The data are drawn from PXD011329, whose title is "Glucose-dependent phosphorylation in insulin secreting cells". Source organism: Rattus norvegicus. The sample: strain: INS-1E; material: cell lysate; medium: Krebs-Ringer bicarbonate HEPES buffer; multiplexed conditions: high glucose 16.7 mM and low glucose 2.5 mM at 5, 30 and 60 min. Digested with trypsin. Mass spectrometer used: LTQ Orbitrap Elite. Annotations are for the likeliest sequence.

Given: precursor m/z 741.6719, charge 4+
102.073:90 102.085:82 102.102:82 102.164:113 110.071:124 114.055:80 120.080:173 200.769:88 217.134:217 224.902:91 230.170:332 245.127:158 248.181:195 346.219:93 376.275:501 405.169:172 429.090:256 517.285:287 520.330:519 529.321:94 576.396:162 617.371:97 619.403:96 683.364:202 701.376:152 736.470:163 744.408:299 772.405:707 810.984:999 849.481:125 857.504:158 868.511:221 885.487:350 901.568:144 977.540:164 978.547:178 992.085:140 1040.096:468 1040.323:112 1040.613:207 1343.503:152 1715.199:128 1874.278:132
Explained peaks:
ion	m/z
imm. F	120.080
internal PF-28	217.134
intact tag	230.170
internal PF	245.127
y1	376.275
b3	517.285
y3	576.396
b5-18	683.364
b5	701.376
a6	744.408
b6	772.405
y13^2	810.984
y14^2	868.511
b7	885.487
y6	901.568
y17^2	1040.096
Top candidate: [TMT6plex]-GTEPSALPFVDPNARPLAPEVSIK[TMT6plex], probability 90%
PTMs: a TMT 6/10/11-plex tag on the N-terminus and a TMT 6/10/11-plex tag on K24
Chemical formula: C129[13C]8H221N31[15N]2O39
Calculated mass: 2962.6534 Da
Intensity explained: 58%
Bonds covered: 9 of 23
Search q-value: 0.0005
Protein match: Multifunctional protein CAD (Cad, A0A8I5ZMM2)
Order not shown by the fragments: G1-E3, P4-S5, P8-V10, P12-A18, P19-V21, S22-I23